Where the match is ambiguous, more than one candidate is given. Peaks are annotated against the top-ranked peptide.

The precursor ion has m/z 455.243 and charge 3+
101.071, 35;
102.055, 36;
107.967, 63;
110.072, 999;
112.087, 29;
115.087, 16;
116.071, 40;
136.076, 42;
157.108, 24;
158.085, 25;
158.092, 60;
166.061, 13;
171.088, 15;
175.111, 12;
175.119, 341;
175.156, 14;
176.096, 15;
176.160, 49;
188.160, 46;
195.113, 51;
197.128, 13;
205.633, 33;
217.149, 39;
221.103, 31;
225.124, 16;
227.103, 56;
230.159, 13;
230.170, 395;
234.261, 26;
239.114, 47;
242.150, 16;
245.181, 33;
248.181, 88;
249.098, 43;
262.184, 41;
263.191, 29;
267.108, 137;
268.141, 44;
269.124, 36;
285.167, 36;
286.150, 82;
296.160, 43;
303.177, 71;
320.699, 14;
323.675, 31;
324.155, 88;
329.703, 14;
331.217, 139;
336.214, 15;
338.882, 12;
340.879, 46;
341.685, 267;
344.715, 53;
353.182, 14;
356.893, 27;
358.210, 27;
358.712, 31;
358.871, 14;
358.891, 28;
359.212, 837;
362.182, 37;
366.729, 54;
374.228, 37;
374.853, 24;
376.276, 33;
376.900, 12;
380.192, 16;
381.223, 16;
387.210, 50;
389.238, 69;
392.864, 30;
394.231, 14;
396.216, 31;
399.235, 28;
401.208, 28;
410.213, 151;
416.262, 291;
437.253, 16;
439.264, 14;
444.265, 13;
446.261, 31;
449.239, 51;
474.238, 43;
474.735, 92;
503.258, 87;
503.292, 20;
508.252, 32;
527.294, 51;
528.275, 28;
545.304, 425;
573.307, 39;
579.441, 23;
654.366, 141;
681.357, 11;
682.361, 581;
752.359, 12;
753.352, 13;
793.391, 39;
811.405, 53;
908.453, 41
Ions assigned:
175.119	y1
303.177	y2
416.262	y3
545.304	y4
341.685	y5 2+
811.405	y6
908.453	y7
503.258	y8 2+
359.212	b1
682.361	b4
410.213	b5 2+
474.735	b6 2+
157.108	y1-H2O
158.092	y1-NH3
285.167	y2-H2O
286.150	y2-NH3
399.235	y3-NH3
527.294	y4-H2O
528.275	y4-NH3
793.391	y6-H2O
401.208	b5-H2O 2+
331.217	a1
654.366	a4
449.239	precursor-H2O 3+
195.113	internal PP
227.103	internal PE
239.114	internal EH-CO
242.150	internal LQ
249.098	internal EH-H2O
267.108	internal EH
324.155	internal PPE
362.182	internal HEL-H2O
380.192	internal HEL
508.252	internal HELQ
101.071	imm Q
102.055	imm E
110.072	imm H
112.087	imm R-NH3
230.170	tag ion
Rank 1: [TMT6plex]-EPPEHELQR
Assignment confidence: confident, 99%
Close rivals: none in contention
Calculated monoisotopic mass: 1362.7095 Da
Share of listed intensity explained: 77%
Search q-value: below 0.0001
Source protein: Retinitis pigmentosa 9 protein homolog (rp9, P97762)
Species: Mus musculus
Neutral mass: 1362.707 Da

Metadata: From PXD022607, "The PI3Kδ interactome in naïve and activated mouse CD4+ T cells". Sample source (organism): Mus musculus. Conditions of this sample: material: CD4+ T cell blasts; extract: streptavidin affinity purification; mixed: p110δ-AviTag vs control pull-down, unstimulated vs TCR-stimulated. Protease: trypsin. Instrument: Q Exactive Plus (fragmentation by HCD).